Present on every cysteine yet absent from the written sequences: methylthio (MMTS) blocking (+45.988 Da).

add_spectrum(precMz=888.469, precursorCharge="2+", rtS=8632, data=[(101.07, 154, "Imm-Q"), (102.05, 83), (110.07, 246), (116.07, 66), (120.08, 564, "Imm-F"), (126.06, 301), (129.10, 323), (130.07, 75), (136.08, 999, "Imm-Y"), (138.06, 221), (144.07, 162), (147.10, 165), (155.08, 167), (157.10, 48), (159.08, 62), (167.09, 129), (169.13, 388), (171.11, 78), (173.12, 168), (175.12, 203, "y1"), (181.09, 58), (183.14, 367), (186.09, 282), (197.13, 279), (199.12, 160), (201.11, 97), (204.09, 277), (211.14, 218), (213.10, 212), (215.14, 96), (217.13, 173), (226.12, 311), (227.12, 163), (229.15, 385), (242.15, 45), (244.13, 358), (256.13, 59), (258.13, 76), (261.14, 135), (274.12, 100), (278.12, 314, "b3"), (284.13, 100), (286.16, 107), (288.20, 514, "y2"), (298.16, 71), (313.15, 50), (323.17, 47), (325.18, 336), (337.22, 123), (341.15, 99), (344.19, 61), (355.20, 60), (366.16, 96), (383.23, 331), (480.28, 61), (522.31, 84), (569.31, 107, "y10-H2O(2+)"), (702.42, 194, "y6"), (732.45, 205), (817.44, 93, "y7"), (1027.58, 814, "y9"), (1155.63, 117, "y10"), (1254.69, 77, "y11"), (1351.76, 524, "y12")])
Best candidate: GGYFPVQPIDSLVDIR (prob. 99%)
Modifications: none
Formula: C82H126N20O24
Theoretical neutral mass: 1774.9254 Da
Matched intensity: 36%
Bonds covered: 9 of 15

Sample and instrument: Sample: Campylobacter jejuni subsp. jejuni 81116. The peptides come from proteins digested with trypsin. The spectra were recorded on Q Exactive.